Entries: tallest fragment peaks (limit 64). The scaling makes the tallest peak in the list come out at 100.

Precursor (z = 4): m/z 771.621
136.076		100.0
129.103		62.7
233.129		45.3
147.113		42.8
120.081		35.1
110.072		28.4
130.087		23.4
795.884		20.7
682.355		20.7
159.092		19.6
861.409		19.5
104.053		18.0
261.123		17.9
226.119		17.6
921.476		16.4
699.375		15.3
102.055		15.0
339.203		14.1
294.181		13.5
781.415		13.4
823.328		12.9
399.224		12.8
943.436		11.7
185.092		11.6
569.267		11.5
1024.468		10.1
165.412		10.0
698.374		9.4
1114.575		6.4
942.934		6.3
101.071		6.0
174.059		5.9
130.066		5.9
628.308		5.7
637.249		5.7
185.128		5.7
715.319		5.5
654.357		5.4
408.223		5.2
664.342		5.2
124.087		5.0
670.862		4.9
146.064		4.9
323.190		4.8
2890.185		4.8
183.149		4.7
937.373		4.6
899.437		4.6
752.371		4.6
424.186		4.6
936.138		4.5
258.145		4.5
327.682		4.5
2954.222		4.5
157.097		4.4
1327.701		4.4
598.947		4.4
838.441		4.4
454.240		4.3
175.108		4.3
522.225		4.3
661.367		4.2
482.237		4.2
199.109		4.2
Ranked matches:
- TTAAHSLVGTPYYMSPERIHENGYNFK (0.99)
Calculated mass: 3082.4607 Da | Intensity explained: 73% | Cleavages seen: 14 of 26
Fragment assignments:
136.076		100.0 (immonium Y)
129.103		62.7 (y1-H2O)
233.129		45.3 (PY-CO internal)
147.113		42.8 (y1)
120.081		35.1 (immonium F)
110.072		28.4 (immonium H)
130.087		23.4 (y1-NH3)
795.884		20.7 (y13++)
682.355		20.7 (b7)
159.092		19.6 (none)
861.409		19.5 (y14++)
104.053		18.0 (immonium M)
261.123		17.9 (PY internal)
226.119		17.6 (none)
921.476		16.4 (b10-H2O)
699.375		15.3 (none)
102.055		15.0 (immonium E)
339.203		14.1 (none)
294.181		13.5 (y2)
781.415		13.4 (b8)
823.328		12.9 (none)
399.224		12.8 (none)
943.436		11.7 (y15++ iso1)
185.092		11.6 (b2-H2O)
569.267		11.5 (b6)
1024.468		10.1 (y16++)
165.412		10.0 (none)
698.374		9.4 (none)
1114.575		6.4 (none)
942.934		6.3 (y15++)
101.071		6.0 (none)
174.059		5.9 (none)
130.066		5.9 (none)
628.308		5.7 (y5)
637.249		5.7 (none)
185.128		5.7 (none)
715.319		5.5 (none)
654.357		5.4 (a7)
408.223		5.2 (y3)
664.342		5.2 (b7-H2O)
124.087		5.0 (none)
670.862		4.9 (none)
146.064		4.9 (none)
323.190		4.8 (none)
2890.185		4.8 (none)
183.149		4.7 (none)
937.373		4.6 (none)
899.437		4.6 (none)
752.371		4.6 (y12++)
424.186		4.6 (PYY internal)
936.138		4.5 (none)
258.145		4.5 (VGT internal)
327.682		4.5 (none)
2954.222		4.5 (none)
157.097		4.4 (VG internal)
1327.701		4.4 (none)
598.947		4.4 (none)
838.441		4.4 (b9)
454.240		4.3 (a5)
175.108		4.3 (a2)
522.225		4.3 (none)
661.367		4.2 (none)
482.237		4.2 (b5)
199.109		4.2 (TP internal)

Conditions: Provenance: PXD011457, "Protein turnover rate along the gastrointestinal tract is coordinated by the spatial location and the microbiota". Derived from Mus musculus. Conditions of this sample: fraction: SAX fraction pH 3. Digestion enzyme: trypsin. Fragmentation = HCD.